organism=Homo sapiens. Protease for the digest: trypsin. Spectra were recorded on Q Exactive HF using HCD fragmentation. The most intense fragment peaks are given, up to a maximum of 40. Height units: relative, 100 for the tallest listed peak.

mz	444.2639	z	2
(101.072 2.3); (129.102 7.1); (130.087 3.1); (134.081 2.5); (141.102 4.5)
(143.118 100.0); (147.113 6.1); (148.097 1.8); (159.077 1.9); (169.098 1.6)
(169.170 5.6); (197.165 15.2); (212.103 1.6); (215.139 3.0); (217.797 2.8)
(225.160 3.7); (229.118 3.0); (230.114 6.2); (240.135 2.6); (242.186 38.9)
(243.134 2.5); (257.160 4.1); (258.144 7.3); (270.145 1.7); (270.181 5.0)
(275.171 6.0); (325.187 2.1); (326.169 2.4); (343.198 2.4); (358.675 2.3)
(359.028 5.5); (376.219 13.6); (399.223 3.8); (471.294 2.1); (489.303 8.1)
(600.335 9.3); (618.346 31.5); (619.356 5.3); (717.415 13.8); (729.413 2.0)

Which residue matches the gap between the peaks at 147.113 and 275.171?
The observed gap, 128.058, agrees with the residue mass of glutamine (Q), 128.059.

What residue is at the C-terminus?
Lysine (K).

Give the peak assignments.
147.113 [y1 +K], 275.171 [y2 +Q], 376.219 [y3 +T], 489.303 [y4 +L], 618.346 [y5 +E], 717.415 [y6 +V], 270.181 [b2 +(+57.02)-LV], 399.223 [b3 +E], 129.102 [y1-H2O], 130.087 [y1-NH3], 257.160 [y2-H2O], 258.144 [y2-NH3], 471.294 [y4-H2O], 600.335 [y5-H2O], 143.118 [a1], 242.186 [a2], 212.103 [int TQ-H2O], 215.139 [int LT], 229.118 [int VE], 230.114 [int TQ], 243.134 [int EL], 325.187 [int LTQ-H2O], 343.198 [int LTQ], 101.072 [imm(Q)]

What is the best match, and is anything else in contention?
- (+57.02)-LVELTQK, probability 85%
- another sequence or form, probability 15%